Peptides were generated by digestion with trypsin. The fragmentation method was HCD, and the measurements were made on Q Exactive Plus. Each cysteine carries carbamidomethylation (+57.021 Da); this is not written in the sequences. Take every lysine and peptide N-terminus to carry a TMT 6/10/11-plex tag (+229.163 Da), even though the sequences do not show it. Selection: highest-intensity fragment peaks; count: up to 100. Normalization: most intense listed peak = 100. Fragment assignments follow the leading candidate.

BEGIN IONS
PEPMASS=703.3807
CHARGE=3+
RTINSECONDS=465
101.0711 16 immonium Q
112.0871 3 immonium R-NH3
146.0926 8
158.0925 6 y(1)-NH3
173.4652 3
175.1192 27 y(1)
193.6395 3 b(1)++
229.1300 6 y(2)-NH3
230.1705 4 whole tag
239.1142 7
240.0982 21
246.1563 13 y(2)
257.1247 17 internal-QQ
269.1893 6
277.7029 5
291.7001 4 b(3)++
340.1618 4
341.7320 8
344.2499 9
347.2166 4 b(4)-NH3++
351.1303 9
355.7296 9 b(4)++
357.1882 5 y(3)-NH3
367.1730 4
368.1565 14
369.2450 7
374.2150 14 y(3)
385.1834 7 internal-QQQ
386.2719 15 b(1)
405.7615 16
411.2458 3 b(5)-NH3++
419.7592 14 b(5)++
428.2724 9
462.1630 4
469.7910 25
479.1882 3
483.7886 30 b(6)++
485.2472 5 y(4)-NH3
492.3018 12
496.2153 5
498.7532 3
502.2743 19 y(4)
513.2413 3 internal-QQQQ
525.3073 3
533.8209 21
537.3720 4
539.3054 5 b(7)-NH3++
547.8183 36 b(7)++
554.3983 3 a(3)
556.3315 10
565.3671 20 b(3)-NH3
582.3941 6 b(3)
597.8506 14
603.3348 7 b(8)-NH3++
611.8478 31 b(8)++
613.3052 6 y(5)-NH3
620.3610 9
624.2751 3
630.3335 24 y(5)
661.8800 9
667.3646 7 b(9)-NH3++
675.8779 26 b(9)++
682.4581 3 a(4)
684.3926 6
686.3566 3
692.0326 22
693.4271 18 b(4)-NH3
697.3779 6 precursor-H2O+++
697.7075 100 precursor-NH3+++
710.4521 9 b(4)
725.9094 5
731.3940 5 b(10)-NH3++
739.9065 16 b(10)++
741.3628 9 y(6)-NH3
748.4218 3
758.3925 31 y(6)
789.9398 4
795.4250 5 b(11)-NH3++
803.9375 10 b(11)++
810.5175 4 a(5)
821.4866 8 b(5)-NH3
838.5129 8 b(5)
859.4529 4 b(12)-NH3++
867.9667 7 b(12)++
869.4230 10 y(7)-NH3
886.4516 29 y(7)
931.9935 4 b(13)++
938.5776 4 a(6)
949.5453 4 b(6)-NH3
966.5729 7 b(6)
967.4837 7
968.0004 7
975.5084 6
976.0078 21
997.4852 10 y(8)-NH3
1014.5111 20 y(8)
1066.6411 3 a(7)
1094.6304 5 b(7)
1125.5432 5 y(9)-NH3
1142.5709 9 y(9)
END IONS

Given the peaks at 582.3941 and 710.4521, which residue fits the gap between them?
The two peaks differ by 128.0580; this matches glutamine (Q), residue mass 128.0586.

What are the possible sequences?
RPVQQQQQQQQQQAR (confidence 99%)

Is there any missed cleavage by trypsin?
No missed cleavages.

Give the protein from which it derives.
BHLH domain-containing protein (CTHT_0009950, G0S0G6, Chaetomium thermophilum), residues 201 to 215.

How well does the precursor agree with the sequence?
The m/z should be 703.3805 in theory, so the error is +0.2 ppm.